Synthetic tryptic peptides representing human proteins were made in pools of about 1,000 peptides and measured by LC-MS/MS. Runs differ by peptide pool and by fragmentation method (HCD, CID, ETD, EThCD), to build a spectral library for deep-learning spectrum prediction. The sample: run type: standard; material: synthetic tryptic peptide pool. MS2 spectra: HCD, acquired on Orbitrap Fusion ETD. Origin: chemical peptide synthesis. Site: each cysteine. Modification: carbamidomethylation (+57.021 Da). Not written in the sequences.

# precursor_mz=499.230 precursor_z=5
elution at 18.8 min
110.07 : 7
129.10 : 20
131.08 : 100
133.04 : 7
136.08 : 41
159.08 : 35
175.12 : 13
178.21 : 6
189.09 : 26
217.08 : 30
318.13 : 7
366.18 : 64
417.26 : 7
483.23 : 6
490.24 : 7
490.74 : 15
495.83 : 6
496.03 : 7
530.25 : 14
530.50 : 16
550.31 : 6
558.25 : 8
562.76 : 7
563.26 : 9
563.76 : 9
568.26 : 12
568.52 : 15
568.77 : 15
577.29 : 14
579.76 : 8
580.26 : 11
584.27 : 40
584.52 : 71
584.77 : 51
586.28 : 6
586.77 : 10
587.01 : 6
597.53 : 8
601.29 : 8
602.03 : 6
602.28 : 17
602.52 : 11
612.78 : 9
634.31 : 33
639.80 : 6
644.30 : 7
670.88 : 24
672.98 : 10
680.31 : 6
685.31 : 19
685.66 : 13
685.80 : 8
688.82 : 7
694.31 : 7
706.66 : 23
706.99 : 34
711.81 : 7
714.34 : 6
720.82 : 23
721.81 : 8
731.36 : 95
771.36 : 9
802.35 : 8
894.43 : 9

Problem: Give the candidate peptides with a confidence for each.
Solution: SASETSEKRPFM(ox)CAYPGCNKR
Est. probability: 99%
Alternative assignments: none close

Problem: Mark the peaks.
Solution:
* 131.08 = a2
* 133.04 = C(cam) immonium
* 136.08 = Y immonium
* 159.08 = b2
* 175.12 = y1
* 189.09 = internal-TS
* 217.08 = internal-SE
* 318.13 = internal-SET
* 366.18 = y6 2+
* 417.26 = y3
* 483.23 = y8 2+
* 495.83 = parent-NH3 5+
* 496.03 = parent-NH3 5+ 13C
* 558.25 = y13 3+
* 563.26 = y9 2+
* 563.76 = y9 2+ 13C
* 577.29 = y4
* 602.28 = b11-NH3 2+
* 634.31 = y5
* 672.98 = y16 3+
* 706.66 = y17 3+
* 706.99 = y17 3+ 13C
* 714.34 = y6-NH3
* 731.36 = y6
* 802.35 = y20 3+
* 894.43 = y7

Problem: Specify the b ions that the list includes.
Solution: b2.